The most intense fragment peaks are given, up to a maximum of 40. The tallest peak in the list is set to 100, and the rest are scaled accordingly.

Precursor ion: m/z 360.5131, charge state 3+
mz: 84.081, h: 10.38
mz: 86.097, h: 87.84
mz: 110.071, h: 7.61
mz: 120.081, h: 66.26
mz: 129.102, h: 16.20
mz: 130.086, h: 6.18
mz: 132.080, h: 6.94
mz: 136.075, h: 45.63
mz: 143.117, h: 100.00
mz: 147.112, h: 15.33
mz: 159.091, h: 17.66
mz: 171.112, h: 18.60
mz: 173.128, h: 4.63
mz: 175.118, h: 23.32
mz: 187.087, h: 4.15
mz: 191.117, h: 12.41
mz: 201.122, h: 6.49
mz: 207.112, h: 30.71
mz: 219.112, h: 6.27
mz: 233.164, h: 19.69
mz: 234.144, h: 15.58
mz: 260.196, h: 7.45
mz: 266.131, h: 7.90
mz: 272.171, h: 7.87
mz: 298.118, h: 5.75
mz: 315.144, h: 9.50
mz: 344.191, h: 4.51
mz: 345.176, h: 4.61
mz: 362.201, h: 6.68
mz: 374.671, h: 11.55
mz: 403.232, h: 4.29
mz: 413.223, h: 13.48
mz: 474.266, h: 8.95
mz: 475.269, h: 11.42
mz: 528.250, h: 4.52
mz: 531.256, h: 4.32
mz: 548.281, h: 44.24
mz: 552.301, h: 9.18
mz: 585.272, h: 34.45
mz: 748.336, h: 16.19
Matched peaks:
175.118,y1
413.223,y3
207.112,y3^2
528.250,y4
585.272,y5
748.336,y6
374.671,y6^2
233.164,a2
191.117,int(FA-CO)
219.112,int(FA)
86.097,imm(L/I)
110.071,imm(H)
120.081,imm(F)
136.075,imm(Y)
Ranked matches:
* LFAYGDTHR, 99%
Mods: none
Calculated mass: 1078.5196 Da
Backbone bonds with an ion: 5 of 8
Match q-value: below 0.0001
Protein match: Catalase (A0A7M7QCG1)
Residues: 457-465
Protein's organism: Nasonia vitripennis
Observed mass: 1078.517 Da
Residues the ladder does not order: L1-A3, T7-H8

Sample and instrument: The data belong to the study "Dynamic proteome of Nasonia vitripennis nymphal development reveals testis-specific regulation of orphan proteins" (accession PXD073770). The biological source of the sample is Nasonia vitripennis. The peptides result from digestion with trypsin. Recorded on Q Exactive HF.